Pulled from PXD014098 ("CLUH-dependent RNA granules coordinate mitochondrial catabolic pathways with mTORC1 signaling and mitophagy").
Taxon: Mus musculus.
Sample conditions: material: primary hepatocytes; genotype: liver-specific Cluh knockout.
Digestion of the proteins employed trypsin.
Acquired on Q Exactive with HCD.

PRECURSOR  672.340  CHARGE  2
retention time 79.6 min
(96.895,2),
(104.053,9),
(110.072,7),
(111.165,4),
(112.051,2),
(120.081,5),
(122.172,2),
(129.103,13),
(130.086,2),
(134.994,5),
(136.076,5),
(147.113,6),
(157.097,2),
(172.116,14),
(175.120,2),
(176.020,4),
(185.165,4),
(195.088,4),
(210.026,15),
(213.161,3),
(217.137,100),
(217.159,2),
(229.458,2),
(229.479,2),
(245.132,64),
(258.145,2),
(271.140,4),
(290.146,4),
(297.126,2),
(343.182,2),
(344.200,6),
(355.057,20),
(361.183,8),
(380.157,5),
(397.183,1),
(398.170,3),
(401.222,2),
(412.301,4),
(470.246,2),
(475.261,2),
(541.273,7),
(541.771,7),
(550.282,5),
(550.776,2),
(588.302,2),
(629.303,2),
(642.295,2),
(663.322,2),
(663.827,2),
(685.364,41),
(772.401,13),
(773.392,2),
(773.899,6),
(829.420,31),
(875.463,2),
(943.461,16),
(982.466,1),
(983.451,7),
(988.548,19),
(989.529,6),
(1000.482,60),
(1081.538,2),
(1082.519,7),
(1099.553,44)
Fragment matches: 290.15 = y2 +RD, 361.18 = y3 +A, 685.36 = y6 +PNL, 343.18 = y6²⁺, 772.40 = y7 +S, 829.42 = y8 +G, 943.46 = y9 +N, 1000.48 = y10 +G, 1099.55 = y11 +V, 550.28 = y11²⁺, 245.13 = b2 +MI, 344.20 = b3 +V, 401.22 = b4 +G, 982.47 = y10-H2O, 983.45 = y10-NH3, 1081.54 = y11-H2O, 1082.52 = y11-NH3, 541.27 = y11-H2O²⁺, 541.77 = y11-NH3²⁺, 642.30 = b7-NH3, 217.14 = a2, 663.83 = p-NH3²⁺, 129.10 = VG-CO internal, 157.10 = VG internal, 185.17 = IV-CO internal, 213.16 = IV internal, 271.14 = VGN internal, 104.05 = imm M
Ranking: {"MIVGNGSPNLARD": 0.99}
Modified residues: none
Share of listed intensity explained: 74%
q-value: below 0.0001
Protein: Glycerol-3-phosphate acyltransferase 3 (Gpat3, Q8C0N2)
Location: 426-438
Organism: Mus musculus
Observed mass: 1342.665 Da
Residues the ladder does not order: M1-I2, P8-L10, R12-D13